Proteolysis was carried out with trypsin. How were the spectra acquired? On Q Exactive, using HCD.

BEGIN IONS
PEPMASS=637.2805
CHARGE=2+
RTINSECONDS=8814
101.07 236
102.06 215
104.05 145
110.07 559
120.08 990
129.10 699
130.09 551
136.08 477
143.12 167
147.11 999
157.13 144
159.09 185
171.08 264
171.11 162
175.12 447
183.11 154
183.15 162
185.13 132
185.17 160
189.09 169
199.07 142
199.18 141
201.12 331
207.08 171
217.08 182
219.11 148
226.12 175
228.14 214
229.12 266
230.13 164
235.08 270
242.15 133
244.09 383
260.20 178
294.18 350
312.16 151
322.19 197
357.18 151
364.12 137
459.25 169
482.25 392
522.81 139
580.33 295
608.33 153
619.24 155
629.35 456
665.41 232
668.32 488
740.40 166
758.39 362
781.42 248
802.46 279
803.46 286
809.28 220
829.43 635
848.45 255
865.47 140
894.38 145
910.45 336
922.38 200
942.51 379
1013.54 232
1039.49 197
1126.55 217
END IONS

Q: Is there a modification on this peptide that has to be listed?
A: Yes; oxidation on M1.

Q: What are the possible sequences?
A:
#1 M[Oxidation]SEELWGMFK - 99%

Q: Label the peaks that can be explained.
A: 102.06 is Imm-E, 104.05 is Imm-M, 120.08 is Imm-F, 129.10 is y1-H2O, 130.09 is y1-NH3, 147.11 is y1, 159.09 is Imm-W, 171.08 is b2-CH4SO, 207.08 is a2, 235.08 is b2, 294.18 is y2, 364.12 is b3, 482.25 is y4, 668.32 is y5, 781.42 is y6, 910.45 is y7, 1039.49 is y8

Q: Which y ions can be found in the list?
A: y1, y2, y4, y5, y6, y7 and y8.

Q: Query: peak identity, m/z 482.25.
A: m/z 482.25 corresponds to y4, i.e. the last 4 residues (GMFK), charge 1+.

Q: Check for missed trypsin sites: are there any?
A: No, none.

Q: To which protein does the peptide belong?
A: THO complex subunit 2 (THOC2, Q8NI27, Homo sapiens), residues 504 to 513 (not unique: other genes encoding it, 12).